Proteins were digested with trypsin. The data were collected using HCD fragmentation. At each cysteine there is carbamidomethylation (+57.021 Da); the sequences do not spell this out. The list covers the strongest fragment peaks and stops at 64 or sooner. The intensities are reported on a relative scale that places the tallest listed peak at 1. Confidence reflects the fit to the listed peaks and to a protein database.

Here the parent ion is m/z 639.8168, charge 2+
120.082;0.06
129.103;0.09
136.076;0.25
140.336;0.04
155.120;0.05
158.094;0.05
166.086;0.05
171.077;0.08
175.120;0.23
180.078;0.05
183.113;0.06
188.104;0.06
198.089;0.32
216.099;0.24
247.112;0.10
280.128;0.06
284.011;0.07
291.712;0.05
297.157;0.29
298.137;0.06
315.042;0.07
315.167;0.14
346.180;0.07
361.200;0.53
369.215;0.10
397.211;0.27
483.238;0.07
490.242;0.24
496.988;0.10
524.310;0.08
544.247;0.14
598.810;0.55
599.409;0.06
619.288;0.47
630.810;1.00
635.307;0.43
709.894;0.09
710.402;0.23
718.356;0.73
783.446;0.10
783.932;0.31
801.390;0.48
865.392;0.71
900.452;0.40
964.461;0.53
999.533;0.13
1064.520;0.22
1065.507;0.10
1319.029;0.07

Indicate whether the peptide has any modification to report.
Yes, record oxidation on M5.

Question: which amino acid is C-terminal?
Residue: arginine (R).

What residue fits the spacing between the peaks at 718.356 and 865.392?
The step is 147.036; methionine (M) with oxidation has residue mass 147.035 and matches it.

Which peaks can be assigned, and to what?
* 175.120 = y1 +R
* 361.200 = y2 +W
* 490.242 = y3 +E
* 619.288 = y4 +E
* 718.356 = y5 +V
* 865.392 = y6 +M[Oxidation]
* 964.461 = y7 +V
* 216.099 = b2 +QS
* 315.167 = b3 +V
* 158.094 = y1-17
* 801.390 = y6-64
* 999.533 = y8-64
* 198.089 = b2-18
* 297.157 = b3-18
* 397.211 = b4-17
* 544.247 = b5-17
* 188.104 = a2
* 630.810 = precursor-18^2
* 247.112 = int(VM[Oxidation])
* 346.180 = int(VVM[Oxidation])

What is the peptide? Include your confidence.
QSVVM[Oxidation]VEEWR, 0.99

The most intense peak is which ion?
That peak, m/z 630.810, is precursor-18^2: the whole peptide after loss of water.

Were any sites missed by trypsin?
Zero.

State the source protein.
Calcium homeostasis modulator protein 3 (CALHM3, Q86XJ0), residues 73 to 82.